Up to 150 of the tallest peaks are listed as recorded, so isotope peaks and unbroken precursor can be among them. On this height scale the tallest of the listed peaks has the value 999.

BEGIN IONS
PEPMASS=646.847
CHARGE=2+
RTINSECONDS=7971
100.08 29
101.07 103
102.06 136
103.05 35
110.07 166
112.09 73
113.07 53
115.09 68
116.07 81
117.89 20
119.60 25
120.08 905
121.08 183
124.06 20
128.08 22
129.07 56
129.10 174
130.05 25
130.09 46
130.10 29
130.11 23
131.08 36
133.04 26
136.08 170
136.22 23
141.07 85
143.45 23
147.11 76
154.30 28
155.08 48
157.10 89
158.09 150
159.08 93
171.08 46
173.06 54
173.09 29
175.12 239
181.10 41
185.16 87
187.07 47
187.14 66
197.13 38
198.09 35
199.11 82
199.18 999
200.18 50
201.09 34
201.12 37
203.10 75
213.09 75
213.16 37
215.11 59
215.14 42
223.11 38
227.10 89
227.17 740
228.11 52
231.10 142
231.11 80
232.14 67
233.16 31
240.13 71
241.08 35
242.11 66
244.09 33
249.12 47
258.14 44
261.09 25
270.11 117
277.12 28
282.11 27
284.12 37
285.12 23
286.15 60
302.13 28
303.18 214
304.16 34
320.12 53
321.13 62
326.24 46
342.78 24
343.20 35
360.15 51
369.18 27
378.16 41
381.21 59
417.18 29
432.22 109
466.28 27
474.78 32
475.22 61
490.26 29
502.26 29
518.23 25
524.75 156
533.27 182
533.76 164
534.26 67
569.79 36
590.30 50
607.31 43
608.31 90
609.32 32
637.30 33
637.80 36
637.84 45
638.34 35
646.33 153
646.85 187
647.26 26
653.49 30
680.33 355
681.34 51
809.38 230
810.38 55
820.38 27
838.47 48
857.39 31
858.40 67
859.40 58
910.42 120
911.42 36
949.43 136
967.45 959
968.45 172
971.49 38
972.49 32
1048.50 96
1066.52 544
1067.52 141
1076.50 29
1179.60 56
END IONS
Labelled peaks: 101.07 internal-AG-CO, 102.06 immonium E, 112.09 immonium R-NH3, 120.08 immonium F, 121.08 immonium F isotope, 129.07 internal-AG, 129.10 internal-VG-CO, 131.08 internal-GT-CO, 141.07 internal-GT-H2O, 157.10 internal-VG, 158.09 y1-NH3+, 159.08 internal-GT, 173.09 internal-EA-CO, 175.12 y1+, 185.16 internal-LV-CO, 199.18 a2+, 200.18 a2+ isotope, 201.09 internal-EA, 203.10 internal-TE-CO, 213.09 internal-TE-H2O, 213.16 internal-LV, 215.11 y2-NH3+, 227.17 b2+, 231.10 internal-TE, 231.11 internal-FT-H2O, 232.14 y2+, 240.13 internal-VGT-H2O, 249.12 internal-FT, 258.14 internal-VGT, 277.12 internal-EF, 286.15 y3-NH3+, 303.18 y3+, 326.24 b3+, 360.15 internal-TEF-H2O, 378.16 internal-TEF, 432.22 y4+, 475.22 y9-H2O++, 524.75 y10-H2O++, 533.27 y5+, 533.76 y10++, 534.26 y10++ isotope, 590.30 y11++, 637.84 prec-H2O++, 638.34 prec-H2O++ isotope, 646.85 prec++, 680.33 y6+, 681.34 y6+ isotope, 809.38 y7+, 810.38 y7+ isotope, 910.42 y8+, 911.42 y8+ isotope, 949.43 y9-H2O+, 967.45 y9+, 968.45 y9+ isotope, 1048.50 y10-H2O+, 1066.52 y10+, 1067.52 y10+ isotope, 1179.60 y11+
Candidates:
1. LLVGTEFTEAGR (near certain)
Modified residues: none | Formula: C57H93N15O19 | Matched intensity: 73% | Bonds covered: 11 of 11 | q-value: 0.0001 | Protein: Bm8593 (Bm8593, A0A0J9Y9I6) | Protein positions: 65-76 | Order taken from the database: none

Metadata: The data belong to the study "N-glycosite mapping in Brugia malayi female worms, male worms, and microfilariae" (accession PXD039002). Derived from Brugia malayi. Recorded for this sample: material: whole worms; time: adult male; treatment: PNGase F deglycosylation in 18O water; extract: total tryptic peptides (no enrichment). Protease: trypsin. Note that the instrument was Q Exactive.